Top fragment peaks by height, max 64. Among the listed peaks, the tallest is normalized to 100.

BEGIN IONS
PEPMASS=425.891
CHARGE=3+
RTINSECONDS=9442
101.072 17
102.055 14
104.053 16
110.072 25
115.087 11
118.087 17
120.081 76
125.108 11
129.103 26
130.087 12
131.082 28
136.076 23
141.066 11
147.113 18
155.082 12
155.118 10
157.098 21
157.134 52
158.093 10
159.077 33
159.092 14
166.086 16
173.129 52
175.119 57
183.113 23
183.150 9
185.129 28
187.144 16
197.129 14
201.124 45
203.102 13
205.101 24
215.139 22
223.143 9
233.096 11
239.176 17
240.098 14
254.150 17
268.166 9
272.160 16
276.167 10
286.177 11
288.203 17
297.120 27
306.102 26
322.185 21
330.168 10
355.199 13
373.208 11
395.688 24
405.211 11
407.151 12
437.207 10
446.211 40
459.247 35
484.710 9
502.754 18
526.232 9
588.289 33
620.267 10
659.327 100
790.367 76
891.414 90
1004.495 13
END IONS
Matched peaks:
ion	m/z
imm. E	102.055
imm. M	104.053
imm. H	110.072
imm. F	120.081
internal-SA-CO	131.082
internal-SA-H2O	141.066
internal-AL-CO	157.134
y1-NH3	158.093
internal-SA	159.077
a2	173.129
y1	175.119
b2-H2O	183.113
internal-AL	185.129
internal-LT-CO	187.144
internal-LT-H2O	197.129
b2	201.124
internal-TM-CO	205.101
internal-LT	215.139
internal-TM	233.096
b3-H2O	254.150
internal-ALT-H2O	268.166
b3	272.160
internal-ALT	286.177
y2	322.185
y5(2+)	330.168
internal-SALT	373.208
y6(2+)	395.688
y7-H2O(2+)	437.207
y7(2+)	446.211
y3	459.247
y8(2+)	502.754
y4	588.289
y5	659.327
y6	790.367
y7	891.414
y8	1004.495
First choice: LSALTMAEHFR
Probability: 99%
Lower-ranked matches: none found
Modified residues: none
Chemical formula: C56H90N16O16S
Theoretical neutral mass: 1274.6441 Da
Explained intensity: 72%
Cleavages seen: 9 of 10
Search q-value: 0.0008
Cleavage: one end was not made by the enzyme
Residues the ladder does not order: L1-S2

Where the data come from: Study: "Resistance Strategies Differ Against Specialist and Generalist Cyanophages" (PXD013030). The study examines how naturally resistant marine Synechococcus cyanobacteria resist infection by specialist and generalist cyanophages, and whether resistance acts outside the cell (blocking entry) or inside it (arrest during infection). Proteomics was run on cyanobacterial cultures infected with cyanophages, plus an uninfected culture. Recorded for this sample: organism: Synechococcus; treatment: cyanophage infection. Cleaved with trypsin. Instrument: Q Exactive, HCD.